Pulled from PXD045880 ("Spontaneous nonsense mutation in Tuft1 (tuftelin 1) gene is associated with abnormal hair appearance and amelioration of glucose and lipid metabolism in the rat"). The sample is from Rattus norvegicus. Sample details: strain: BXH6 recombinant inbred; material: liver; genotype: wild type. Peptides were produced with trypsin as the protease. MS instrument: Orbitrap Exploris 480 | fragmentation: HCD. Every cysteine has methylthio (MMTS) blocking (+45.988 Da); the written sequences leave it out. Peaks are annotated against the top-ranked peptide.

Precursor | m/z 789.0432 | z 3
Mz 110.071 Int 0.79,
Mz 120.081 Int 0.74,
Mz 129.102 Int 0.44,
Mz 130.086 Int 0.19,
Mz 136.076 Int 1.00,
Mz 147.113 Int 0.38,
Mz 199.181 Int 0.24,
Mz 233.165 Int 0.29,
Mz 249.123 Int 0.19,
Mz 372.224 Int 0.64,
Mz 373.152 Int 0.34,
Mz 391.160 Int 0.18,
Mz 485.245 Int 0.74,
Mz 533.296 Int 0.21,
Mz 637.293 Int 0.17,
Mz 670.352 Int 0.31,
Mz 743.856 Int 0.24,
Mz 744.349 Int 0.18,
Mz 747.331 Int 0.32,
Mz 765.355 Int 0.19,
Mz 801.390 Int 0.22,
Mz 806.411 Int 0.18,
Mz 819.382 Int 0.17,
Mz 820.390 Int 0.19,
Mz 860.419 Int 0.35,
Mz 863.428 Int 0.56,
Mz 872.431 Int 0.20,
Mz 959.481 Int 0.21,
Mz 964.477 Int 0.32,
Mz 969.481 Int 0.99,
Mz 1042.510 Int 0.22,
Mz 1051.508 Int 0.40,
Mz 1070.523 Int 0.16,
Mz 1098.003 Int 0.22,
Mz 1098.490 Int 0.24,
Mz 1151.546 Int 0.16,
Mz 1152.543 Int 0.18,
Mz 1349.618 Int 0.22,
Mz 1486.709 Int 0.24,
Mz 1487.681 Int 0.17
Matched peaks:
y(1) 147.11
y(3) 372.22
y(7) 806.41
y(8) 863.43
y(9) 964.48
y(10) 1051.51
y(14) 1487.68
y(14)(2+) 744.35
b(3) 391.16
b(5) 637.29
b(6) 765.36
b(10) 1151.55
y(1)-H2O 129.10
y(1)-NH3 130.09
b(3)-H2O 373.15
b(7)-H2O 860.42
a(2) 249.12
immonium F 120.08
immonium Y 136.08
b(10) 13C 1152.54
Peptide call: EFNFVQLSDAYSTGSSLM[+15.9949]PQK 0.99
Formula: C104H157N25O36S | Monoisotopic mass: 2364.0944 Da | Precursor mass error: +5.7 ppm | Bond coverage: 11 of 20 | Taxon: Rattus norvegicus | Measured neutral mass: 2364.108 Da | Order taken from the database: E1-N3, F4-V5, S8-A10, S15-M18, P19-Q20